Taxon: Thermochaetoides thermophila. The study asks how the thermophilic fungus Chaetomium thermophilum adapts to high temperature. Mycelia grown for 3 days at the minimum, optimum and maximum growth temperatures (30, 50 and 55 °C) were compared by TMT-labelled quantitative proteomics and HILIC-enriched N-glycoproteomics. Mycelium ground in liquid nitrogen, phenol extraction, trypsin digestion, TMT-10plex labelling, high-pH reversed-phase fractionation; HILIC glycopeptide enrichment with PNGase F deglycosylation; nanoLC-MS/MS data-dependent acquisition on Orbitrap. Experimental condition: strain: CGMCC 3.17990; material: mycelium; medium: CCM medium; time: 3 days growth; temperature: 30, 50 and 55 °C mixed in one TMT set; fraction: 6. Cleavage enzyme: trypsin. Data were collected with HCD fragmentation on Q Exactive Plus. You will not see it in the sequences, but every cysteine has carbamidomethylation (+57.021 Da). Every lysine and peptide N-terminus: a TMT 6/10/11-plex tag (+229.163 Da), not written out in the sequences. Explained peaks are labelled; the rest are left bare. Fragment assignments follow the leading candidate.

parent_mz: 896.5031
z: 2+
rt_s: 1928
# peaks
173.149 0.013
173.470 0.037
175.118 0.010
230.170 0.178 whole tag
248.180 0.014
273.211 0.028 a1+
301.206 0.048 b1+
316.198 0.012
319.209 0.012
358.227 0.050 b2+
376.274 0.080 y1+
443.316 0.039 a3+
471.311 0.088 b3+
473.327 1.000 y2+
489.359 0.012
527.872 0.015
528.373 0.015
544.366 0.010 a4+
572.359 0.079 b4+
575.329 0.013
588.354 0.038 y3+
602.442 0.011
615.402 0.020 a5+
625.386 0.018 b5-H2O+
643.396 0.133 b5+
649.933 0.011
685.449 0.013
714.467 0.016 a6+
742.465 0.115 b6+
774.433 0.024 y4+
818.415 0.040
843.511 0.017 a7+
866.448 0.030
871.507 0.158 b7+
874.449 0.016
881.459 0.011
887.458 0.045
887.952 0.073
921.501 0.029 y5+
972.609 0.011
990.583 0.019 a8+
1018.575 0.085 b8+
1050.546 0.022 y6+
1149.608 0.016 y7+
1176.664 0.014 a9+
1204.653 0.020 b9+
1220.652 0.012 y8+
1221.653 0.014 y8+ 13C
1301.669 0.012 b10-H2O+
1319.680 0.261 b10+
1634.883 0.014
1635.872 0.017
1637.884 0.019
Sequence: AGLTAVEFWDPK [very high, 99%]
PTMs: only the fixed ones
Matched intensity: 85%
Cleavages seen: 11 of 11
Source protein: Dipeptidyl peptidase 3 (CTHT_0009590, G0S0D1)
Location: 553-564